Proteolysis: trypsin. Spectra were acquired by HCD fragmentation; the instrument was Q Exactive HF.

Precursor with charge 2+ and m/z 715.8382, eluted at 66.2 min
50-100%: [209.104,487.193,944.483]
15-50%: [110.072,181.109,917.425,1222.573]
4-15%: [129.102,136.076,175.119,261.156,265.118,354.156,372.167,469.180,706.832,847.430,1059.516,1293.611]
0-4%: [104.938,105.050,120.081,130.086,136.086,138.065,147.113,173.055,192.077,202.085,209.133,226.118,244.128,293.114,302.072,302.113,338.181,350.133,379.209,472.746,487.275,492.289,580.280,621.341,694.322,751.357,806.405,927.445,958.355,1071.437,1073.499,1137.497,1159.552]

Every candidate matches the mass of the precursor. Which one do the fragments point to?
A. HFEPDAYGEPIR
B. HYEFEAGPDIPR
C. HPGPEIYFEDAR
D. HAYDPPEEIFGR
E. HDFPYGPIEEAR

D, which is HAYDPPEEIFGR.

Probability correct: 0.99
Fragment assignments: 110.072 H immonium, 120.081 F immonium, 136.076 Y immonium, 175.119 y1, 181.109 a2, 209.104 b2, 350.133 internal-AYD, 354.156 b3-H2O, 372.167 b3, 379.209 y3, 469.180 b4-H2O, 472.746 y8²⁺, 487.193 b4, 492.289 y4, 621.341 y5, 706.832 p-H2O²⁺, 847.430 y7, 944.483 y8, 1059.516 y9, 1222.573 y10, 1293.611 y11